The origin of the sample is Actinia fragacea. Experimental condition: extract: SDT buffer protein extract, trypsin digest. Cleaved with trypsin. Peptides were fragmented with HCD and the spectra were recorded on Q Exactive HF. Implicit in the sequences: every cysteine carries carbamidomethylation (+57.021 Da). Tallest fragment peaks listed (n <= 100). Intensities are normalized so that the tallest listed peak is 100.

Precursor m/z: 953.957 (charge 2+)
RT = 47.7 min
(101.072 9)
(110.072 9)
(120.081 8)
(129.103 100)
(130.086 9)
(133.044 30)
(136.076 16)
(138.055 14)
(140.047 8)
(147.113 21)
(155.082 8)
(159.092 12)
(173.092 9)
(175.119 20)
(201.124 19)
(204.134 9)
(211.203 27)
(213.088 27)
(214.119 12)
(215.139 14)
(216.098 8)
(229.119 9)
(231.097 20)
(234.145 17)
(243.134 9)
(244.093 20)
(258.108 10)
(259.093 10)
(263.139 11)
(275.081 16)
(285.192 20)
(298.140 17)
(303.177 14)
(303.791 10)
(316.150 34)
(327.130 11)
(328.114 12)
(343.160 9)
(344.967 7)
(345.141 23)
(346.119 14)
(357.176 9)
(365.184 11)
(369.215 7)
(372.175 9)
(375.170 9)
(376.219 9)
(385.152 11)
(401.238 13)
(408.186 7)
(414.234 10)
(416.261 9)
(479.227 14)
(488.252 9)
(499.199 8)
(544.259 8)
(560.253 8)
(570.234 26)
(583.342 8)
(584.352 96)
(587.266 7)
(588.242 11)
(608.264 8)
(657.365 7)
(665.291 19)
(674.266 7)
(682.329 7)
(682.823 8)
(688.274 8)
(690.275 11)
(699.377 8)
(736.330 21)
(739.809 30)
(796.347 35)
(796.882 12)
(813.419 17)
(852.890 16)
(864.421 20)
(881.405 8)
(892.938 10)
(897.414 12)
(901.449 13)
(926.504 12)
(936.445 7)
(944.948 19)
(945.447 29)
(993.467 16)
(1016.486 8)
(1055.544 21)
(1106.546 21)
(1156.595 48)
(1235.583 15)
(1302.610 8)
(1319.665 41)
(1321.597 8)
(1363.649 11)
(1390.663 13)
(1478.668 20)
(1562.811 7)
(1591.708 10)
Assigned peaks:
101.072 imm(Q)
129.103 y1-H2O+
130.086 y1-NH3+
147.113 y1+
201.124 b2+
234.145 y2+
258.108 internal AGE
298.140 b3-H2O+
316.150 b3+
357.176 internal IDQ
365.184 y3+
372.175 internal ELE
479.227 y4+
544.259 b5+
608.264 y5+
665.291 y6+
682.329 y12++
736.330 y7+
864.421 y8+
897.414 y16++
944.948 precursor-H2O++
945.447 precursor-NH3++
993.467 y9+
1106.546 y10+
1235.583 y11+
1363.649 y12+
1478.668 y13+
Candidate: ISDIDQELEKAGENMSK
ID confidence: 99%
Modifications: none; Chemical formula: C78H131N21O32S; Calculated mass: 1905.8990 Da; From protein: Tropomyosin-2-like (LOC116287308, A0A6P8H2K8); Residues the ladder does not order: none